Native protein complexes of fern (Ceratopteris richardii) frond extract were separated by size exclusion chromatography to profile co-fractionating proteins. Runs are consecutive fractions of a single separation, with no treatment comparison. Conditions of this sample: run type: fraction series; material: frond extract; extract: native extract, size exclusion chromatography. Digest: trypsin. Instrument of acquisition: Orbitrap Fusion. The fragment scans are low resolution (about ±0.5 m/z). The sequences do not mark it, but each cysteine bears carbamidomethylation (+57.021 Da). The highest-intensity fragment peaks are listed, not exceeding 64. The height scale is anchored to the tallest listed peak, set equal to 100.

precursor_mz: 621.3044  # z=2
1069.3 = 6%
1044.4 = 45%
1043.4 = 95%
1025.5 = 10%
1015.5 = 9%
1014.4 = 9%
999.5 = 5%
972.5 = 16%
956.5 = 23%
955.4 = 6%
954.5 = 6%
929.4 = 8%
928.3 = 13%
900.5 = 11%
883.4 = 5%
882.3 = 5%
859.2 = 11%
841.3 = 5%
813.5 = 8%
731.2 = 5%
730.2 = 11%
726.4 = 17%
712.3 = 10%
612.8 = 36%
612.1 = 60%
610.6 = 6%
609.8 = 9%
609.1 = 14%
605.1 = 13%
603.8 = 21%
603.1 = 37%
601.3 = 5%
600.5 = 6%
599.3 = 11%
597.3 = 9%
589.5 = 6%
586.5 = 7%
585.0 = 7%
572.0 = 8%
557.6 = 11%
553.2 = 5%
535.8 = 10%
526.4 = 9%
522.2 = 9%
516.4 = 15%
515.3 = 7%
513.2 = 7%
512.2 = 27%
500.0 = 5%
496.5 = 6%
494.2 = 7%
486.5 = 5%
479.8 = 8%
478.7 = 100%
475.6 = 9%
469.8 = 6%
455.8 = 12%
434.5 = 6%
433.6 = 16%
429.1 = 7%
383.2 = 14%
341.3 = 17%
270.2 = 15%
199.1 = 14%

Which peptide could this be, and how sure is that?
VVDDSTIEIGGH, secure

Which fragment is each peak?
{"199.1": "b2", "270.2": "y3", "383.2": "y4", "429.1": "b4", "494.2": "y5-H2O", "512.2": "y5", "513.2": "y5 13C", "522.2": "y10^2", "572.0": "y11^2", "599.3": "b6-H2O", "612.1": "precursor-H2O^2", "712.3": "b7-H2O", "726.4": "y7", "730.2": "b7", "731.2": "b7 13C", "813.5": "y8", "841.3": "b8-H2O", "928.3": "y9", "929.4": "y9 13C", "954.5": "b9-H2O", "972.5": "b9", "1025.5": "y10-H2O", "1043.4": "y10", "1044.4": "y10 13C"}

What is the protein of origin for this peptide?
Glyceraldehyde-3-phosphate dehydrogenase (KP509_08G060200, A0A8T2U630), residues 153 to 164.

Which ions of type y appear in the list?
y3, y4, y5, y7, y8, y9, y10 and y11.

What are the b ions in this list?
b2, b4, b7 and b9.